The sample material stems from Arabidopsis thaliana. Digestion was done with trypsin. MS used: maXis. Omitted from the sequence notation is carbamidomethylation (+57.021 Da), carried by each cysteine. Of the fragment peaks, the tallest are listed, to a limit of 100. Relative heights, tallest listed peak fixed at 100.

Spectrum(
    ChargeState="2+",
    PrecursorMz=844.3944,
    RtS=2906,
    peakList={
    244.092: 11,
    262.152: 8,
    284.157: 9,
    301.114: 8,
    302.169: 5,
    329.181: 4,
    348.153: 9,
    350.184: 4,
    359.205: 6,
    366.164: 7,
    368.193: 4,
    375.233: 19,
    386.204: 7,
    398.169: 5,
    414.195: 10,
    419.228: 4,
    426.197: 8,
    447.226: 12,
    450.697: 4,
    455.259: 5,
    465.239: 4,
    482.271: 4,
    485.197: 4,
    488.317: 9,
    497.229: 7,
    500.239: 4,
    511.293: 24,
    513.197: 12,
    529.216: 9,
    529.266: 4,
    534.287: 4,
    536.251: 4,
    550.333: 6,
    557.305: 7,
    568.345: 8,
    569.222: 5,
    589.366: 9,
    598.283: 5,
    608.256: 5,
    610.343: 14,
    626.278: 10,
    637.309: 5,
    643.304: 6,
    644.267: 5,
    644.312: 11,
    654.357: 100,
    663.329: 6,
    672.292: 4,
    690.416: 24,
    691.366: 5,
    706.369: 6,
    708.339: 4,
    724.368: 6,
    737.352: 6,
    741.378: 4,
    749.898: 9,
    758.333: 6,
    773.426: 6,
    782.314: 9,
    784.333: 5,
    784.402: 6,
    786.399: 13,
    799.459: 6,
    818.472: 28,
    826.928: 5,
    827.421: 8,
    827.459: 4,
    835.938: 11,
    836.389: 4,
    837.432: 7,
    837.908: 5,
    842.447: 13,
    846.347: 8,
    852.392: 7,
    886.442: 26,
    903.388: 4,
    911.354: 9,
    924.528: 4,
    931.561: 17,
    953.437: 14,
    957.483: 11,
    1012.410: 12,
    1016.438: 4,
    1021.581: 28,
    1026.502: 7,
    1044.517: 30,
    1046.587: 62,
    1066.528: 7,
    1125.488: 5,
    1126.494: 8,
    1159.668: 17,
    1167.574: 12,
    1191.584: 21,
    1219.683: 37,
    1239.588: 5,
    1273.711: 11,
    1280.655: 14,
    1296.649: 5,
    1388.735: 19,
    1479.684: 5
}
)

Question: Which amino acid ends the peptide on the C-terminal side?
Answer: Arginine (R)

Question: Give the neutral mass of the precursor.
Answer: 1686.774 Da, which is the difference m/z − 1.00728 multiplied by 2.

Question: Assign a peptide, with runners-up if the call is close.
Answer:
  TTYMFSATMPPGVER: 99%

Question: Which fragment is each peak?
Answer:
y6	654.357
y10	1044.517
y8	886.442
y11	1191.584
y9	957.483
b3-H2O	348.153
y3-NH3	386.204
y10-H2O	1026.502
b3	366.164
y5	557.305
b7-H2O	784.333
b5	644.267
b9-H2O	1016.438
b8	903.388
Probably co-isolated: TAQDNIDLQTTILSR, charge 2, m/z 844.94; its peaks: y2 262.152, y3 375.233, y4 488.317, y5 589.366, b6 643.304, y6 690.416, b7 758.333, y7 818.472, y8 931.561, y9 1046.587, y10 1159.668, y11 1273.711, y12 1388.735